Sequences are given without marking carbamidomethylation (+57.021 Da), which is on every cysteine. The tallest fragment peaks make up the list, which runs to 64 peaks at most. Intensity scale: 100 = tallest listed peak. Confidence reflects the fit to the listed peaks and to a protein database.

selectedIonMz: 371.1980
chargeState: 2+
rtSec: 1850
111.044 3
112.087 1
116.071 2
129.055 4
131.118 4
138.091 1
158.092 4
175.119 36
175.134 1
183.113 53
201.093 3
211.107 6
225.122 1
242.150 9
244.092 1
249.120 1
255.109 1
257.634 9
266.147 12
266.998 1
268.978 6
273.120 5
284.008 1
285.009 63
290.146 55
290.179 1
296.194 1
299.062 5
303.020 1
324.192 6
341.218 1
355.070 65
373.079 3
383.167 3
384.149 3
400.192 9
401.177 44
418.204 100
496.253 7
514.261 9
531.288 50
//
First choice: [Gln->pyro-Glu]-QVLQDR, probability 0.45 or [Gln->pyro-Glu]-QVIQDR, probability 0.45
I/L variants: identical fragment masses.
Fragment ions (top candidate):
* 112.087 = imm. R-NH3
* 158.092 = y1-NH3
* 175.119 = y1
* 183.113 = a2
* 211.107 = b2
* 242.150 = internal LQ
* 244.092 = internal QD
* 257.634 = y4-NH3²⁺
* 266.147 = y4²⁺
* 273.120 = y2-NH3
* 290.146 = y2
* 296.194 = a3
* 324.192 = b3
* 341.218 = internal VLQ
* 400.192 = y3-H2O
* 401.177 = y3-NH3
* 418.204 = y3
* 514.261 = y4-NH3
* 531.288 = y4

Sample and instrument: Source organism: Homo sapiens. Proteolytic enzyme: trypsin. Fragmentation technique: HCD.